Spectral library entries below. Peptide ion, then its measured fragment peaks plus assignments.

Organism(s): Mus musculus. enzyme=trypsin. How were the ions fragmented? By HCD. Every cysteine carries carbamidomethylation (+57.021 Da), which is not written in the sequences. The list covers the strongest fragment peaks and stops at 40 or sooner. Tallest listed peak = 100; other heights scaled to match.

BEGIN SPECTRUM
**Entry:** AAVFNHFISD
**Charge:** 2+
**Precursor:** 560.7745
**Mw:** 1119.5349
m/z | relative abundance | Ion
--- | --- | ---
102.055 | 12 | 
110.071 | 36 | immonium H
115.087 | 85 | a2
120.081 | 59 | immonium F
129.102 | 22 | 
130.086 | 9 | 
134.045 | 60 | y1
143.082 | 82 | b2
143.118 | 23 | 
147.113 | 10 | 
197.129 | 21 | 
203.066 | 18 | y2-H2O
219.150 | 10 | 
221.077 | 100 | y2
242.150 | 19 | b3
252.109 | 22 | int(NH)
285.135 | 17 | int(HF)
365.706 | 8 | 
382.152 | 11 | 
399.178 | 58 | int(FNH)
470.252 | 13 | 
498.247 | 16 | int(VFNH)
512.263 | 8 | int(NHFI)
518.252 | 13 | 
543.258 | 11 | 
546.247 | 36 | int(FNHF)
586.321 | 12 | 
612.326 | 14 | a6
617.320 | 17 | 
618.289 | 14 | y5
640.321 | 31 | b6
645.315 | 36 | 
659.331 | 24 | 
716.354 | 8 | 
746.363 | 9 | 
758.400 | 16 | 
759.397 | 20 | a7
787.390 | 44 | b7
879.401 | 16 | y7
900.475 | 10 | b8
END SPECTRUM
Probability: 99%

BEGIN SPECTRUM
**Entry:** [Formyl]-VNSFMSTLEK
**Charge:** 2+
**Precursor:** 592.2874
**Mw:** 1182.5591
m/z | relative abundance | Ion
--- | --- | ---
100.075 | 42 | a1
102.055 | 9 | immonium E
104.053 | 9 | immonium M
120.080 | 74 | immonium F
127.086 | 10 | 
128.070 | 27 | b1
129.102 | 32 | y1-H2O
130.086 | 21 | y1-NH3
147.112 | 55 | y1
157.060 | 13 | 
173.128 | 10 | 
175.119 | 9 | 
184.071 | 11 | 
207.112 | 21 | int(SF-CO)
235.107 | 9 | int(SF)
239.094 | 17 | 
240.133 | 11 | 
242.113 | 59 | b2
258.144 | 26 | y2-H2O
276.154 | 31 | y2
283.139 | 17 | 
285.009 | 16 | 
293.124 | 19 | 
301.150 | 19 | a3
302.116 | 12 | 
304.129 | 12 | 
311.134 | 77 | b3-H2O
329.144 | 23 | b3
355.069 | 42 | 
389.239 | 20 | y3
413.181 | 24 | 
431.192 | 24 | 
458.202 | 20 | b4-H2O
490.286 | 23 | y4
533.745 | 14 | 
534.248 | 14 | 
577.317 | 70 | y5
708.358 | 100 | y6
855.426 | 50 | y7
942.458 | 36 | y8
END SPECTRUM
Probability: 90%